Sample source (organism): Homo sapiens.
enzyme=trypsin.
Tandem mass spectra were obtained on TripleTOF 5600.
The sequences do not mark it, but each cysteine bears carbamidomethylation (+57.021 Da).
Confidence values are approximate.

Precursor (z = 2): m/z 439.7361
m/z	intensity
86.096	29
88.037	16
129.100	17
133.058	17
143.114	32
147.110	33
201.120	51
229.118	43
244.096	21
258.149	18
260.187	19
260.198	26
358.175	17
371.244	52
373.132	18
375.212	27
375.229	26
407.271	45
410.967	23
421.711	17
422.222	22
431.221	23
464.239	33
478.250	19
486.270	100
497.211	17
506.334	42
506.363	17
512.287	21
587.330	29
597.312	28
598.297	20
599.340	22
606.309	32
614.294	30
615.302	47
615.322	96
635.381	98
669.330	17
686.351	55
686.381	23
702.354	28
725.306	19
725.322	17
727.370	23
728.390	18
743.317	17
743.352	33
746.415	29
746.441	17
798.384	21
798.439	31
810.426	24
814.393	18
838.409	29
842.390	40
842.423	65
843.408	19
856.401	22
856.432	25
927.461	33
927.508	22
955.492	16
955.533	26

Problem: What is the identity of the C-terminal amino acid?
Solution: K (lysine).

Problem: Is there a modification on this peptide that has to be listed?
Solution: No, none.

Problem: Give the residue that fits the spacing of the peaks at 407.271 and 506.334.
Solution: Between the peaks lies a gap of 99.063, matching valine (V), for which the residue mass is 99.068.

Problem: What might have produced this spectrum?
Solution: DQEVFLK (confident)

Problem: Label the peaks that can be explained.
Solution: {"147.110": "y1", "260.198": "y2", "407.271": "y3", "506.334": "y4", "635.381": "y5", "244.096": "b2", "373.132": "b3", "746.415": "y6-NH3", "431.221": "precursor-NH3 2+", "86.096": "imm. L/I"}

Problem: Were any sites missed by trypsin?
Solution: No missed sites.

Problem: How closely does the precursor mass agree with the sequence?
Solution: That is an error of +3.5 ppm, since the calculated m/z is 439.7345.

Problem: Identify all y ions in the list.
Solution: y1, y2, y3, y4 and y5.

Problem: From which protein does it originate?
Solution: Matrix-remodeling-associated protein 5 (MXRA5, Q9NR99), residues 719 to 725.